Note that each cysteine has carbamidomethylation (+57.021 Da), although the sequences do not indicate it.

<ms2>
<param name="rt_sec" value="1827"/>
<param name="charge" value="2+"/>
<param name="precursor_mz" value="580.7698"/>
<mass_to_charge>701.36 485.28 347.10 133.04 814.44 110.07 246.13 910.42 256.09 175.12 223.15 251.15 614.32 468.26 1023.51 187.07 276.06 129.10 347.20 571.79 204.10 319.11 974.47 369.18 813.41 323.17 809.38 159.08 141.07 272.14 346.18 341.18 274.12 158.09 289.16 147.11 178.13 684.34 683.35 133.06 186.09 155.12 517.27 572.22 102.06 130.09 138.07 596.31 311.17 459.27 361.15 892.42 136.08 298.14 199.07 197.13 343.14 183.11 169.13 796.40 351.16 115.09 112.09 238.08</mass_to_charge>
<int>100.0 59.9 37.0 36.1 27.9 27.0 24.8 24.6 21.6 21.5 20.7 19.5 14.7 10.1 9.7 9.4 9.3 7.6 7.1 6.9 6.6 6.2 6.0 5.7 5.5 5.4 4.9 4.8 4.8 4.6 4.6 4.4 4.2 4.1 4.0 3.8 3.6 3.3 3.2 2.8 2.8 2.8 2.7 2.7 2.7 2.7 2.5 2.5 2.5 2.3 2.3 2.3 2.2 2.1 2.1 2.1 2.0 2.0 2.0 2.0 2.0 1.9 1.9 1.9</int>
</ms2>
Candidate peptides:
  ADCISEPVNR, probability 99%
Chemical formula: C46H77N15O18S | Monoisotopic mass: 1159.5292 Da | Error: -3.6 ppm | Intensity explained: 64% | Protein: Glycerol-3-phosphate dehydrogenase, mitochondrial (GPD2, P43304) | Species: Homo sapiens | Precursor neutral mass: 1159.525 Da | Cleavage: one end was not made by the enzyme
Interpreted peaks:
ion	m/z
imm. E	102.06
imm. R-NH3	112.09
imm. C(cam)	133.04
y1-NH3	158.09
a2	159.08
int(PV-CO)	169.13
y1	175.12
b2	187.07
int(PV)	197.13
int(CI-CO)	246.13
y2-NH3	272.14
int(CI)	274.12
int(DC)	276.06
y2	289.16
int(PVN)	311.17
a3	319.11
int(CIS-H2O)	343.14
b3	347.10
int(CIS)	361.15
y4-NH3	468.26
y4	485.28
y5-H2O	596.31
y5	614.32
y6-H2O	683.35
y6-NH3	684.34
y6	701.36
y7	814.44
y8	974.47

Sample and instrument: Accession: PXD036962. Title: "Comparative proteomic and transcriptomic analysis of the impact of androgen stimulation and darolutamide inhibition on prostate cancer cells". The sample is from Homo sapiens. Sample conditions: strain: VCaP; material: prostate cancer cell line. Enzyme used for proteolysis: trypsin. Recorded with HCD fragmentation (instrument: Q Exactive Plus).